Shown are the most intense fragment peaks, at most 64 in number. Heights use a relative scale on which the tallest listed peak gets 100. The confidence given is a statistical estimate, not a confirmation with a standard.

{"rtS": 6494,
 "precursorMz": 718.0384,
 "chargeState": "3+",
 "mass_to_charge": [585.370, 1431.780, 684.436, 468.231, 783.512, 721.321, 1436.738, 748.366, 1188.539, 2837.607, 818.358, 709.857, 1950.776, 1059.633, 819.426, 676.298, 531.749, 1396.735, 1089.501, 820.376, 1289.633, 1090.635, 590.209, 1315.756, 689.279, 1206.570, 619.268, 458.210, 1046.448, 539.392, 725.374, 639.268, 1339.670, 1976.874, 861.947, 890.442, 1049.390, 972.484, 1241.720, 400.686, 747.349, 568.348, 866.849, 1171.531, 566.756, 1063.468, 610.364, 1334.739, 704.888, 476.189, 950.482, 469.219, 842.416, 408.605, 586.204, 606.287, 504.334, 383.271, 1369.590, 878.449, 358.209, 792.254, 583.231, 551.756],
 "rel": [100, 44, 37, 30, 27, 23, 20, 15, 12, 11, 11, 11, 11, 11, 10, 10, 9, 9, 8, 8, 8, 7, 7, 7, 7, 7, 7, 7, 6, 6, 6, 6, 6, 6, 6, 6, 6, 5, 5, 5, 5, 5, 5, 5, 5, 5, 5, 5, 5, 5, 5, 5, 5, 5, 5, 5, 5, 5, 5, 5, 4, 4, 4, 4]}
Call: LSYQNDPPFGSYVVPITVR - 90%
Monoisotopic mass: 2151.1001 Da | Intensity explained: 44% | Source protein: Desmocollin-2 (DSC2, Q02487) | Location: 635-653 | Observed mass: 2151.093 Da | Order taken from the database: L1-N5, P8-F9, G10-Y12, P15-R19
Explained peaks: 585.370 -> y5 | 1431.780 -> y13 | 684.436 -> y6 | 783.512 -> y7 | 721.321 -> b6 | 1188.539 -> b11-H2O | 818.358 -> b7 | 1090.635 -> y10 | 568.348 -> y5-NH3 | 1334.739 -> y12 | 606.287 -> b5 | 1369.590 -> b12 | 358.209 -> y3-NH3

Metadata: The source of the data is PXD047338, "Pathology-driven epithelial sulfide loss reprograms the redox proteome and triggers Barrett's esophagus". This sample is of Homo sapiens origin. Recorded for this sample: material: esophageal biopsy. Enzymatic digestion was performed using trypsin. Instrument | timsTOF Pro 2.